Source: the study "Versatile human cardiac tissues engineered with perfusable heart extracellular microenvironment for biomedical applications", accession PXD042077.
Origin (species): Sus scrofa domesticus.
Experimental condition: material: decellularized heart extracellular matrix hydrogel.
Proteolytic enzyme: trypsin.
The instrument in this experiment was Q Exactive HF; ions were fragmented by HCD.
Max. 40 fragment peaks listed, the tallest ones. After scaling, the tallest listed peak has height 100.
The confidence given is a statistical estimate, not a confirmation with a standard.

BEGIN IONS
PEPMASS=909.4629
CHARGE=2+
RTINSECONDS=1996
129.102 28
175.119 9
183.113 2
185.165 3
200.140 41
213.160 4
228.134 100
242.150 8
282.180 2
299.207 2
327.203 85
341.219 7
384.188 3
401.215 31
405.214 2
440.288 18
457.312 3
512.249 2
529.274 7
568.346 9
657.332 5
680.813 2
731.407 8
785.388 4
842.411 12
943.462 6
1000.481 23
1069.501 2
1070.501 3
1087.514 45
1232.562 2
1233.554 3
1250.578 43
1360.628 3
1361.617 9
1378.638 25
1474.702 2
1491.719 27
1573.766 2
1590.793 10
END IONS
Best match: (+57.02)-VAVLQYSGTGQQQPER
Posterior probability: 70%
Observed mass: 1816.911 Da
Interpreted peaks: 129.102 = a1, 175.119 = y1, 185.165 = internal VL-CO, 200.140 = a2, 213.160 = internal VL, 228.134 = b2, 242.150 = internal LQ, 299.207 = a3, 327.203 = b3, 341.219 = internal VLQ, 384.188 = y3-NH3, 401.215 = y3, 405.214 = internal LQY, 440.288 = b4, 512.249 = y4-NH3, 529.274 = y4, 568.346 = b5, 657.332 = y5, 680.813 = y12-H2O^2, 731.407 = b6, 785.388 = y6, 842.411 = y7, 943.462 = y8, 1000.481 = y9, 1069.501 = y10-H2O, 1070.501 = y10-H2O 13C, 1087.514 = y10, 1232.562 = y11-H2O, 1233.554 = y11-NH3, 1250.578 = y11, 1360.628 = y12-H2O, 1361.617 = y12-NH3, 1378.638 = y12, 1474.702 = y13-NH3, 1491.719 = y13, 1573.766 = y14-NH3, 1590.793 = y14